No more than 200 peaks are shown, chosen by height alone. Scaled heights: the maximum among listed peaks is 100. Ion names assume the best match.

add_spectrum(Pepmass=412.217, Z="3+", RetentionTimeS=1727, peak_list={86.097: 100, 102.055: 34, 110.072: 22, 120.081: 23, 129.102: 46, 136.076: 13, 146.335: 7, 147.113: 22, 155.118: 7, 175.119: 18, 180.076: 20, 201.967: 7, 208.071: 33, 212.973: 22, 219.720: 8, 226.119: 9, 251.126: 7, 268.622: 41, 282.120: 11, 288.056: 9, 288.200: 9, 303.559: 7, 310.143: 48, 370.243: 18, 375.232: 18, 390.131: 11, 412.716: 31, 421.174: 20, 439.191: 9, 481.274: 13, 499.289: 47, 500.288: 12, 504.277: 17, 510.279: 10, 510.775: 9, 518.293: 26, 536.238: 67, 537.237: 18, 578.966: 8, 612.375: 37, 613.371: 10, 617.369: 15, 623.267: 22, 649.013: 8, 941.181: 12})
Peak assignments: 147.113 -> y1 +K, 310.143 -> y2 +M(diox), 439.191 -> y3 +E, 536.238 -> y4 +P, 268.622 -> y4++, 623.267 -> y5 +S, 370.243 -> b4, 499.289 -> b5 +E, 612.375 -> b6 +L, 129.102 -> y1-H2O, 421.174 -> y3-H2O, 120.081 -> b3-H2O++, 481.274 -> b5-H2O, 390.131 -> int PEM(diox), 86.097 -> immonium L/I, 102.055 -> immonium E, 500.288 -> b5 isotope, 537.237 -> y4 isotope
Proposed peptides: {"KAGLELSPEM(diox)K": "strong"}
Formula: C52H91N13O19S; Calculated mass: 1233.6275 Da; Intensity explained: 61%; Backbone bonds with an ion: 7 of 10; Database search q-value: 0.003; Species: Bos taurus; Precursor neutral mass: 1233.629 Da; Residues the ladder does not order: K1-L4

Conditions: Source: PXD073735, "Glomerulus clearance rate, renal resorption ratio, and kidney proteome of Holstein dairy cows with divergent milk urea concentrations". The sample was prepared from Bos taurus. The sample: strain: German Holstein; material: kidney cortex and medulla; medium: total mixed ration, 15% crude protein. Digestion protease: trypsin. The spectra were recorded on Q Exactive HF.